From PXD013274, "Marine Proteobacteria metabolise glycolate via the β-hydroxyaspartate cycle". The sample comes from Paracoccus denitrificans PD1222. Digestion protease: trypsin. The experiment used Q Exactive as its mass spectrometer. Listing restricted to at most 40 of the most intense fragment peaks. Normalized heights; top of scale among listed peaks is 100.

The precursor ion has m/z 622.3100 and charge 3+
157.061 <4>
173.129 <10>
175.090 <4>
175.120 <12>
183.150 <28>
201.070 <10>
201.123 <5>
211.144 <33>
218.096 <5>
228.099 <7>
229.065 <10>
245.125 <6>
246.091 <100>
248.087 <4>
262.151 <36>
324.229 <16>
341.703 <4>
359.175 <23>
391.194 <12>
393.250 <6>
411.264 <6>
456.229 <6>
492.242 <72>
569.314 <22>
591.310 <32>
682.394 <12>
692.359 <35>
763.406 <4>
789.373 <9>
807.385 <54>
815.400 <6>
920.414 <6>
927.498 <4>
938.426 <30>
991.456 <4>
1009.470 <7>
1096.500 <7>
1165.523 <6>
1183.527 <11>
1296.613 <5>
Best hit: MNIPLLSSAMDTVTESR [firm, 99%]
Modifications: none
Precursor error: +0.6 ppm
Matched intensity: 92%
Bond coverage: 15 of 16
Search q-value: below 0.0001
Neutral mass: 1863.908 Da
Ion assignments: int. LS-28 = 173.129 | y_1 = 175.120 | int. IP-28 = 183.150 | int. LS = 201.123 | int. IP = 211.144 | a_2 = 218.096 | b_2-17 = 229.065 | y_2-17 = 245.125 | b_2 = 246.091 | y_2 = 262.151 | int. IPL = 324.229 | b_3 = 359.175 | y_3 = 391.194 | b_4 = 456.229 | y_4 = 492.242 | b_5 = 569.314 | y_5 = 591.310 | b_6 = 682.394 | y_6 = 692.359 | y_7-18 = 789.373 | y_7 = 807.385 | y_8-18 = 920.414 | b_9 = 927.498 | y_8 = 938.426 | y_9-18 = 991.456 | y_9 = 1009.470 | y_10 = 1096.500 | y_11-18 = 1165.523 | y_11 = 1183.527 | y_12 = 1296.613